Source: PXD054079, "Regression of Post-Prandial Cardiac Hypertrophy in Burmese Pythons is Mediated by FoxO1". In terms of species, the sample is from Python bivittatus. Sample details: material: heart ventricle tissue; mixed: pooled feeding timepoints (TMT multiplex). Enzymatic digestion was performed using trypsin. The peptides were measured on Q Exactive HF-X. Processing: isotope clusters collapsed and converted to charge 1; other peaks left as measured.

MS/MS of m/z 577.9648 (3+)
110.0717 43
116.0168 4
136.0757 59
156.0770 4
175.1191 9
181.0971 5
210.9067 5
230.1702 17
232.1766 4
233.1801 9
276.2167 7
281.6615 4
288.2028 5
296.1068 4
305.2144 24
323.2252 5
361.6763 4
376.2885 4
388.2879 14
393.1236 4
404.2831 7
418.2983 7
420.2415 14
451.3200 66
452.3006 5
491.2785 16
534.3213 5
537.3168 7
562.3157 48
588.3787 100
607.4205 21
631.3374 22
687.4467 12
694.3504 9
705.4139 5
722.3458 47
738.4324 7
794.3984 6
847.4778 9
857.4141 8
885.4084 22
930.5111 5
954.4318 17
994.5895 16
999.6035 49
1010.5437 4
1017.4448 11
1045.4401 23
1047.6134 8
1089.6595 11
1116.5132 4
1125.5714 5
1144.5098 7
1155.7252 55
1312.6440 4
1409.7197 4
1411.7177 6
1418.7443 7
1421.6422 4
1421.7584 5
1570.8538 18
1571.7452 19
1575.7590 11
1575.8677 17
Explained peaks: y1 = 451.3200 | y2 = 588.3787 | y3 = 687.4467 | y4 = 847.4778 | y5 = 1010.5437 | y8 = 1312.6440 | b1 = 420.2415 | b2 = 491.2785 | b3 = 562.3157 | b4 = 722.3458 | b5 = 885.4084 | b6 = 1045.4401 | b7 = 1144.5098 | a3 = 534.3213 | a4 = 694.3504 | a5 = 857.4141 | a6 = 1017.4448 | a7 = 1116.5132 | imm H = 110.0717 | imm Y = 136.0757 | intact tag = 305.2144
Top candidate: (+304.21)-DAAC(+57.02)YC(+57.02)VHK(+304.21)
ID confidence: firm
Mods: a TMTpro tag on the N-terminus, carbamidomethylation on C4, carbamidomethylation on C6 and a TMTpro tag on K9 | Molecular formula: C62[13C]14H120N16[15N]4O21S2 | Precursor mass error: -0.2 ppm | Explained intensity: 54% | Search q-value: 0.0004 | From protein: Regulator of microtubule dynamics protein 1 (RMDN1, A0A9F2WFU0) | Position in protein: 162-170 | Neutral mass: 1730.873 Da